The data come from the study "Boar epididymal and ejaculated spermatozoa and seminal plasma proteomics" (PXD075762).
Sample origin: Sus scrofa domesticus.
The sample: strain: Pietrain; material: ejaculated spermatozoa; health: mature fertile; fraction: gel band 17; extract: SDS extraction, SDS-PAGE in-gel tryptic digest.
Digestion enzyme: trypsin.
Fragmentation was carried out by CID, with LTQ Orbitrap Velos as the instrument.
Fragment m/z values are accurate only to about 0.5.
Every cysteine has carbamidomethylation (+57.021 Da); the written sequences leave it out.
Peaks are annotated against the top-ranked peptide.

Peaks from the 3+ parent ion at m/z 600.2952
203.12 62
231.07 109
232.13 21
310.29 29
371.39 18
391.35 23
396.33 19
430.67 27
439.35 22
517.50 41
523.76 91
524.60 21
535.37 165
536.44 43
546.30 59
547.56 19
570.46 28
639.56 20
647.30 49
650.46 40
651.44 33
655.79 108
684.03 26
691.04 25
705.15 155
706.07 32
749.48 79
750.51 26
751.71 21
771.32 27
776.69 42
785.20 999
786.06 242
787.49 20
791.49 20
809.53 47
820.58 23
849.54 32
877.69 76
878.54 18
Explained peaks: y12^2 at 785.20 | y4 at 535.37 | y11^2 at 705.15 | b2 at 231.07 | y10^2 at 655.79 | y12^3 at 523.76 | y6 at 749.48 | y7 at 877.69 | a2 at 203.12 | b6 at 809.53 | y4 iso1 at 536.44 | y5 at 650.46 | y13^2 at 849.54 | y2 at 310.29 | y6 iso1 at 750.51 | b3 at 391.35 | y7^2 at 439.35 | b6-H2O at 791.49 | y7 iso1 at 878.54
Rank 1: TECVW[Dioxidation]TLQVDPKYK
Confidence: probable, 85%
Chemical formula: C80H123N19O26S
Theoretical neutral mass: 1797.8607 Da
Precursor mass error: +1.7 ppm
Bonds covered: 10 of 13
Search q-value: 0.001
Observed mass: 1797.864 Da